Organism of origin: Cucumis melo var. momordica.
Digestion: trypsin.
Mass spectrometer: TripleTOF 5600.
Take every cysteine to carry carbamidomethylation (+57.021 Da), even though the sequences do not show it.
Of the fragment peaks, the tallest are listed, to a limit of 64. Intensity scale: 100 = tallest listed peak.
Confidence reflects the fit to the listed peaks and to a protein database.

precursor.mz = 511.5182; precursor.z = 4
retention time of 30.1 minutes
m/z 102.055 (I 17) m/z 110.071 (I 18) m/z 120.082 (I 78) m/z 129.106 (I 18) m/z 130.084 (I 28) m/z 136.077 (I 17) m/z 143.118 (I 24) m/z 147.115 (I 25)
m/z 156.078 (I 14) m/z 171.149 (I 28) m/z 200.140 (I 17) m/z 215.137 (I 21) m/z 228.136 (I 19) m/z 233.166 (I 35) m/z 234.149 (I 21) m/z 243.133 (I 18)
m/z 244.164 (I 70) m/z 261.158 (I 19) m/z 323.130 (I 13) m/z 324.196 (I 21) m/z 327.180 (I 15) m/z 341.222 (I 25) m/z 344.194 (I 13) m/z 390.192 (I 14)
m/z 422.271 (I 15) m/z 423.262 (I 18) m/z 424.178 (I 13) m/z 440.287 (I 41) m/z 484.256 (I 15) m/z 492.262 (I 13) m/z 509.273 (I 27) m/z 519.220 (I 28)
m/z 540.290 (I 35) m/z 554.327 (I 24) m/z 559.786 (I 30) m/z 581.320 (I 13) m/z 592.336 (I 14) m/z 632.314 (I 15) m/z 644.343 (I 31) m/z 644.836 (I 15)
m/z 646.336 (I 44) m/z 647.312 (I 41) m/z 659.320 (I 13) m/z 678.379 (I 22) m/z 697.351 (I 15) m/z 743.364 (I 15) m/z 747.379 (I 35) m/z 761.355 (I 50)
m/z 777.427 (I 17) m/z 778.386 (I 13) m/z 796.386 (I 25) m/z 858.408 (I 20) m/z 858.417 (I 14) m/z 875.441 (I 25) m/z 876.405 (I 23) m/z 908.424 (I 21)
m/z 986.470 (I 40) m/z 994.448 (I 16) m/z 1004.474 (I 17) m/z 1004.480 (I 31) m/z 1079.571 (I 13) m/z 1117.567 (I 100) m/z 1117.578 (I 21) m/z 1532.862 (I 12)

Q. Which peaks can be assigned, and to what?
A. immonium E at 102.055, immonium H at 110.071, immonium F at 120.082, y_1-NH3 at 130.084, y_1 at 147.115, a_2 at 200.140, b_2 at 228.136, y_2 at 234.149, b_3-NH3 at 324.196, b_3 at 341.222, y_3-H2O at 344.194, b_4-H2O at 422.271, b_4-NH3 at 423.262, b_4 at 440.287, y_4 at 509.273, b_5 at 554.327, y_11(2+) at 644.343, y_5 at 646.336, y_6 at 747.379, b_8-NH3 at 796.386, y_7-NH3 at 858.408, y_7 at 875.441, y_8-H2O at 986.470, y_8 at 1004.480, y_9 at 1117.567

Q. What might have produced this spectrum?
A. {"QVLVNSDGLLEQTHFQSK": "high, 99%"}